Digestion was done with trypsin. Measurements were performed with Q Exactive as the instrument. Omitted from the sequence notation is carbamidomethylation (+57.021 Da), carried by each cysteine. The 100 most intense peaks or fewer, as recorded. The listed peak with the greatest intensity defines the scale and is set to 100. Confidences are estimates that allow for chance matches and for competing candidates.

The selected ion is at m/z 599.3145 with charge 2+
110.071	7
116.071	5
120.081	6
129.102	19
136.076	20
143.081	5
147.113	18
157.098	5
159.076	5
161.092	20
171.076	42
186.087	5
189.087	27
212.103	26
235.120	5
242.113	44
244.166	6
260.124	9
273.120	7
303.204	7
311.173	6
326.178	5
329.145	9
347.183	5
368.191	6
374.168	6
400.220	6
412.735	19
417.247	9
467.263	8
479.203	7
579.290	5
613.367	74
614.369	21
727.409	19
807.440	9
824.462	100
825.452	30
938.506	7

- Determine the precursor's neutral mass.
  Evaluating 2 × (m/z − 1.00728) gives 1196.614 Da.

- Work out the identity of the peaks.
  y1 147.113
y3 303.204
y4 417.247
y6 613.367
y7 727.409
y8 824.462
y8(2+) 412.735
y9 938.506
b2 189.087
b3 260.124
b4 374.168
y1-18 129.102
y4-17 400.220
y8-17 807.440
b2-18 171.076
b3-18 242.113
a2 161.092
int. GV 157.098
int. SA 159.076
int. AN 186.087
int. NP 212.103
int. SAN 273.120
int. NPV 311.173
int. PVNG 368.191
int. PVNGV 467.263
int. PNPVNG 579.290
y6 M+1 614.369

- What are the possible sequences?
  1. TSANPNPVNGVK: 99%

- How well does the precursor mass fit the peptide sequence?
  Computed m/z 599.3148, giving -0.4 ppm error.

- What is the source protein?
  Alpha/beta hydrolase fold-3 domain-containing protein (LOC101251935, A0A3Q7IH80), residues 49 to 60.